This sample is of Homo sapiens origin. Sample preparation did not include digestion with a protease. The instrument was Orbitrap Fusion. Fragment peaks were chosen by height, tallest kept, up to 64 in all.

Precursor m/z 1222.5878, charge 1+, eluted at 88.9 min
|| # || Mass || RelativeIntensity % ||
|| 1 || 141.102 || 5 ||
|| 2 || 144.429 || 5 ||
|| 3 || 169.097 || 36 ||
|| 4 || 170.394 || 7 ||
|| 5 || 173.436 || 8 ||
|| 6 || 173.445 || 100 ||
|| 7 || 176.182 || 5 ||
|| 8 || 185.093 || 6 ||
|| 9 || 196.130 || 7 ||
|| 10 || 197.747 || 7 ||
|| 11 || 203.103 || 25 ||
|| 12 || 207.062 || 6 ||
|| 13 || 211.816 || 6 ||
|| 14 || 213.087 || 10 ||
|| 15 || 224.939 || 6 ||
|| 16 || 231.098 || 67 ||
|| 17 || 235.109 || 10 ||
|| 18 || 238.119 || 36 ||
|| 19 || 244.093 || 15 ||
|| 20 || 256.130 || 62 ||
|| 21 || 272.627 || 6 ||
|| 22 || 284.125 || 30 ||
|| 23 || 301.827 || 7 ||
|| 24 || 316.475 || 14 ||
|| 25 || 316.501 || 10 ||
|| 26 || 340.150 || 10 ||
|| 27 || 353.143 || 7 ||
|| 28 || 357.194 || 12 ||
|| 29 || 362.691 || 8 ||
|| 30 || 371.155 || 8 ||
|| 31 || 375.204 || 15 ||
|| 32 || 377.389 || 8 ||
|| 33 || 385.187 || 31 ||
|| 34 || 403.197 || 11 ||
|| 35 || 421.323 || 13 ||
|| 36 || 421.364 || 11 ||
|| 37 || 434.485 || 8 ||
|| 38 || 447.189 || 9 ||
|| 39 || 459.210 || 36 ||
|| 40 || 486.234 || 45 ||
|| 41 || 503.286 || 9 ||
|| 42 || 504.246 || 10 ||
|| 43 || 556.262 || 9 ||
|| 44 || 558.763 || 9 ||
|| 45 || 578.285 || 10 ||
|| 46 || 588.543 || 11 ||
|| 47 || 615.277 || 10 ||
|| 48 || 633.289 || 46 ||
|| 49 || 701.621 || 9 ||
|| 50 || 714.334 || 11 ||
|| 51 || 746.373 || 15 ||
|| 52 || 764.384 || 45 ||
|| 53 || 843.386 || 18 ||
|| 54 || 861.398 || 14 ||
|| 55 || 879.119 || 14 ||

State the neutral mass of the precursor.
1221.581 Da, found by subtracting 1.00728 from the m/z and multiplying the difference by 1.

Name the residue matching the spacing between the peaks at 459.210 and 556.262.
gap=97.052; residue=proline (P); residue mass=97.053

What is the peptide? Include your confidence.
TELDPASFTEI [very high]

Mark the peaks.
mz,ion
231.098,b2
256.130,internal-PAS
633.289,internal-PASFTE
764.384,y7
459.210,b4
238.119,internal-PAS-H2O
284.125,internal-DPA
203.103,a2
843.386,b8-H2O
746.373,y7-H2O
861.398,b8
403.197,internal-PASF
714.334,b7
578.285,y5-H2O
504.246,internal-PASFT
556.262,b5
371.155,internal-DPAS

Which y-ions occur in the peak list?
y7.

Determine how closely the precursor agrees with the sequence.
The calculated m/z equals 1222.5838; accordingly, the error equals +3.3 ppm.